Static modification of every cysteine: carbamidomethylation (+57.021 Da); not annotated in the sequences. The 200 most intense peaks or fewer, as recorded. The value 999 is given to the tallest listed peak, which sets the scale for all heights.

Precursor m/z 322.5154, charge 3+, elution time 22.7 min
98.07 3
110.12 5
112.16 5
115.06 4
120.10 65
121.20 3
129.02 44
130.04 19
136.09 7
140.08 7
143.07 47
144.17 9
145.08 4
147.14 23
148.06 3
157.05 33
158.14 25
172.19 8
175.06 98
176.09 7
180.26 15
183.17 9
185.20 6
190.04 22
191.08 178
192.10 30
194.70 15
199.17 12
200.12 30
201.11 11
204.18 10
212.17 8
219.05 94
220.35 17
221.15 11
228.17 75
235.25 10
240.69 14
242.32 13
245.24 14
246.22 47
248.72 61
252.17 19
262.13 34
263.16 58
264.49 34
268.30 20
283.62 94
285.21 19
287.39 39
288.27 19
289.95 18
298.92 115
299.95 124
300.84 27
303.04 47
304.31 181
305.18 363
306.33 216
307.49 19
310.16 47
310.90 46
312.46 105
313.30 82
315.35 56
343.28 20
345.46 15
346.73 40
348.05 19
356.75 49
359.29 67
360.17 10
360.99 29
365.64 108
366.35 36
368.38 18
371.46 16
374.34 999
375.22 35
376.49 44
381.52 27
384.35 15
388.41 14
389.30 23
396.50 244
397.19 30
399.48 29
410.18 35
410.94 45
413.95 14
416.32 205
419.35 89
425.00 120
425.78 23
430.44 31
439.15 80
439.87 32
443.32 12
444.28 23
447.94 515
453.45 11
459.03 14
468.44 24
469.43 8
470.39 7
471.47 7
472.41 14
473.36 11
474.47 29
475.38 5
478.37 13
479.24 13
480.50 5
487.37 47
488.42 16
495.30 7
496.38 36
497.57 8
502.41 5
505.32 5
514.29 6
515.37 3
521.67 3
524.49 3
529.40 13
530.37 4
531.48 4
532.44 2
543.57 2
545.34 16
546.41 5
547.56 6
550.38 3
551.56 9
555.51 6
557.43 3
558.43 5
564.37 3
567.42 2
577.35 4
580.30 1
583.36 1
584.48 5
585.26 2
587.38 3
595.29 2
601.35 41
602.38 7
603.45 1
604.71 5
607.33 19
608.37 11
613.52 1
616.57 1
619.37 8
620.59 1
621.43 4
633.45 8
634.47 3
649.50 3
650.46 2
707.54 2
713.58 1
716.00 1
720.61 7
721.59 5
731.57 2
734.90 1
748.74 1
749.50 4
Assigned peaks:
120.10 immonium F
147.14 y1
191.08 a2
219.05 b2
246.22 y2
248.72 y4(2+)
298.92 y7(3+)
304.31 b5(2+)
305.18 a3
359.29 y3
360.17 y3 13C
374.34 y6(2+)
447.94 y7(2+)
496.38 y4
497.57 y4 13C
Proposed peptide: AFNHHIVK (0.99)
Intensity explained: 42%
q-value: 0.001
Source protein: Pyruvate kinase (pyk, A0AAE2JT26)
Position in protein: 157-164
Observed mass: 964.524 Da
Cleavage: one end was not made by the enzyme
Residues the ladder does not order: N3-H4

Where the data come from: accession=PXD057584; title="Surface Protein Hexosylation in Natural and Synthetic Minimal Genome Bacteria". The study covers Mycoplasmoides genitalium G37 and Mycoplasma mycoides subsp. capri str. GM12. Sample details: strain: JCVI-Syn3A; material: membrane-enriched cell fraction; genotype: synthetic minimal genome; medium: SP4 medium with 3 mg/mL maltose; time: stationary phase; extract: trypsin/Lys-C digest, C18 cleanup. Enzyme: trypsin. Instrument for these spectra: LTQ Orbitrap Velos Pro. Fragment masses are of low resolution, good to about 0.5 m/z.